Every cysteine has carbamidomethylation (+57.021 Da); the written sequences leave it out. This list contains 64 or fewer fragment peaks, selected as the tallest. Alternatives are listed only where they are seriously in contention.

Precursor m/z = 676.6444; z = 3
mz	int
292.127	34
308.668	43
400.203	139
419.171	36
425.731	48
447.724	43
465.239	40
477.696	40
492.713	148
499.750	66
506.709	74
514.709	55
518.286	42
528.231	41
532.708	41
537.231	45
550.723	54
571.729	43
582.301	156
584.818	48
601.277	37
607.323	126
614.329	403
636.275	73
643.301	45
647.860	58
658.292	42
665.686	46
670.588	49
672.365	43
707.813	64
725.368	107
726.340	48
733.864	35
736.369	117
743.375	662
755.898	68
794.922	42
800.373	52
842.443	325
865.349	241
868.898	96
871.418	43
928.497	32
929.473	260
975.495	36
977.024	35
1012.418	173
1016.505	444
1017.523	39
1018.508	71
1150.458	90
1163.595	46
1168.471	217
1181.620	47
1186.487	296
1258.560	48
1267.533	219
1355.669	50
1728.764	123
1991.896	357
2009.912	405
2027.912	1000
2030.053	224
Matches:
1. YQSHDYAFSSVEK(+86.04)LMH, 0.90
Mods: hydroxyisobutyrylation on K13
Formula: C91H130N22O29S
Theoretical neutral mass: 2026.9095 Da
Precursor error: +0.9 ppm
Intensity explained: 62%
Bond coverage: 9 of 15
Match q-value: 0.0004
Protein match: Prenylcysteine oxidase 1 (Pcyox1, Q9CQF9)
Residues: 169-184
Taxon: Mus musculus
Observed mass: 2026.911 Da
Peptide ends: one end was not made by the enzyme
Stretches of unproven order: Y1-Q2, S3-A7, M15-H16
Labelled peaks: 2027.912 = precursor; 743.375 = y5; 1016.505 = y8; 614.329 = y4; 842.443 = y6; 1186.487 = b10; 929.473 = y7; 865.349 = b7; 1267.533 = b11-H2O; 1168.471 = b10-H2O; 1012.418 = b8; 582.301 = y9(2+); 400.203 = y3; 725.368 = y5-H2O; 868.898 = y14(2+); 506.709 = b8(2+); 499.750 = y8-H2O(2+); 707.813 = b12(2+); 726.340 = y5-NH3; 1163.595 = y9; 871.418 = b14(2+); 465.239 = y7(2+); 292.127 = b2

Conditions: Organism of origin: Mus musculus. Sample conditions: material: kidney. The proteins had been digested by trypsin. Data were collected on timsTOF Pro. Processing: isotope clusters collapsed and converted to charge 1; other peaks left as measured.